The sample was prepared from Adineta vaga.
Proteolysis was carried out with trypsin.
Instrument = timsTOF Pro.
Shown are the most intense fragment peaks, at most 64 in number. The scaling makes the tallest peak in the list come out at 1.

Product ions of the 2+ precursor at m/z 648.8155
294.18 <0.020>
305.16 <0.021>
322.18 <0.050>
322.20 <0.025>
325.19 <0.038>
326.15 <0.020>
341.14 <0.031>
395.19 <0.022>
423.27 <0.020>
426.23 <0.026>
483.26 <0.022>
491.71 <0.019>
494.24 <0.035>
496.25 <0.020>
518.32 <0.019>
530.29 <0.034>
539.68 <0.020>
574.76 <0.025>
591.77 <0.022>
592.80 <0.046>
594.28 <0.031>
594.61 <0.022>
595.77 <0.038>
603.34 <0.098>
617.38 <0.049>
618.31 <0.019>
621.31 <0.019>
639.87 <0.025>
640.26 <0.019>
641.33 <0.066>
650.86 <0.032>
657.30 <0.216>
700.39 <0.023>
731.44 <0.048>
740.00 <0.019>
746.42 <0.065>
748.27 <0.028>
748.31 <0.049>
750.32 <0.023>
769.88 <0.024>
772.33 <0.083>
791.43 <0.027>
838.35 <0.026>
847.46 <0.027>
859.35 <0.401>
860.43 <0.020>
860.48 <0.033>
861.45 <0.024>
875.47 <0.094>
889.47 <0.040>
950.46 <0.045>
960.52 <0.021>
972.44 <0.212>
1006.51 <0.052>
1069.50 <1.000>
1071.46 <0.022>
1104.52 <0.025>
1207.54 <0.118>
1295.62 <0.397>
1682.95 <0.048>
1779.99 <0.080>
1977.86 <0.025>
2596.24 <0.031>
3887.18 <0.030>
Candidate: NLPLSDYGDFR
Confidence in the match: 0.99
Share of listed intensity explained: 48%; Bond coverage: 8 of 10; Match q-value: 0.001; Measured neutral mass: 1295.616 Da; Order not fixed by the main ion series: N1-L2, F10-R11
Assigned peaks:
322.18: y2 +FR
494.24: y4 +GD
657.30: y5 +Y
772.33: y6 +D
859.35: y7 +S
972.44: y8 +L
1069.50: y9 +P
325.19: b3 +NLP
860.43: b8
305.16: y2-NH3
640.26: y5-NH3